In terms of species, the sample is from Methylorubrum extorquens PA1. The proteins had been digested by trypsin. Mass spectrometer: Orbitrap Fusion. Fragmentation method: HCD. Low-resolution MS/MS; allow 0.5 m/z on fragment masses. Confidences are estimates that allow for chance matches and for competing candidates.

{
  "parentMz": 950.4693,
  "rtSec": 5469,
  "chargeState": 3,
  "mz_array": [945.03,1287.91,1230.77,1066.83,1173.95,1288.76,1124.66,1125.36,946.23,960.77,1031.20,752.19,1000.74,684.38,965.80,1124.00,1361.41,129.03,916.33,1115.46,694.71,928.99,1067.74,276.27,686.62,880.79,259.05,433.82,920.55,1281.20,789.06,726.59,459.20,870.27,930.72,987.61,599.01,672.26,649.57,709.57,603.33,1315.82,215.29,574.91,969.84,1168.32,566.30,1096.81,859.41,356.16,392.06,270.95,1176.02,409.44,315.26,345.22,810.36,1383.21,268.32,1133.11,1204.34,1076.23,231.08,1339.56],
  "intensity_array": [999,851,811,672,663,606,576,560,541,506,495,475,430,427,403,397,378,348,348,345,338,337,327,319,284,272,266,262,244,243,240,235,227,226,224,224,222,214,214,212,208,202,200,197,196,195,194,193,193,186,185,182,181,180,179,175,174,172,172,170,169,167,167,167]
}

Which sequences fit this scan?
KFDLVDAMVAAADDRVSDEDVAVIER (very strong, 99%)

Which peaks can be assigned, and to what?
686.62 -> y6, 930.72 -> y8 +ED, 752.19 -> y13^2, 880.79 -> y16^2 +AAD, 916.33 -> y17^2 +A, 965.80 -> y18^2 +V, 1031.20 -> y19^2 +M, 1066.83 -> y20^2 +A, 1124.00 -> y21^2 +D, 1173.95 -> y22^2 +V, 1287.91 -> y24^2 +DL, 1361.41 -> y25^2 +F, 276.27 -> b2 +KF, 603.33 -> b5 +DLV, 920.55 -> b8 +DAM, 810.36 -> b15^2, 859.41 -> b16^2 +V, 960.77 -> b18^2 +SD, 259.05 -> b2-NH3 or y4^2

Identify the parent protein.
Dihydroxy-acid dehydratase (ilvD, A0AAX3WB59), residues 161 to 186.

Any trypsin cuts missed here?
2 (after K1 and R15).

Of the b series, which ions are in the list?
b2, b5, b8, b15, b16 and b18.